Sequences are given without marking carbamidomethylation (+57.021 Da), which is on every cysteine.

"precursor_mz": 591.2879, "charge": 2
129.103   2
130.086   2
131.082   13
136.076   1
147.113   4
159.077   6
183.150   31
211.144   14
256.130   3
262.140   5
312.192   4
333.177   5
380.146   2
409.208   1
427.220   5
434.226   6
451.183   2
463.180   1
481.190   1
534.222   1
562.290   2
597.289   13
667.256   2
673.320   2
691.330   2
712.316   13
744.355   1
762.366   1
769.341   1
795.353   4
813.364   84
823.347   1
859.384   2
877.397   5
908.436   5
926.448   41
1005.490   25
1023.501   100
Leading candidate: SAPLTDYTADK (confidence 99%)
Theoretical neutral mass: 1180.5612 Da; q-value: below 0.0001; Protein: NADH dehydrogenase [ubiquinone] 1 alpha subcomplex subunit 2 (LOC113492964, A0A7E5VDY5); Measured neutral mass: 1180.561 Da
Fragment ions: y1 at 147.113, y2 at 262.140, y3 at 333.177, y4 at 434.226, y5 at 597.289, y6 at 712.316, y7 at 813.364, y8 at 926.448, y9 at 1023.501, b2 at 159.077, b3 at 256.130, y1-H2O at 129.103, y1-NH3 at 130.086, y7-H2O at 795.353, y8-H2O at 908.436, y9-H2O at 1005.490, a2 at 131.082, internal-PL-CO at 183.150, internal-PL at 211.144, internal-PLT at 312.192, internal-TDY at 380.146, internal-PLTD at 427.220, internal-DYTA at 451.183, internal-PLTDYT at 691.330, immonium Y at 136.076

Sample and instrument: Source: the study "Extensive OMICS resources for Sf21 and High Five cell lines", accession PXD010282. Species listed for the study: Spodoptera frugiperda and Trichoplusia ni. Sample conditions: strain: High Five; material: cells; extract: tryptic peptides, high pH reversed-phase prefractionated; method: MaxQuant Andromeda peak list, HCD FTMS. The protease used was trypsin. The peak lists were processed by MaxQuant, which moves fragments of known charge to their 1+ m/z.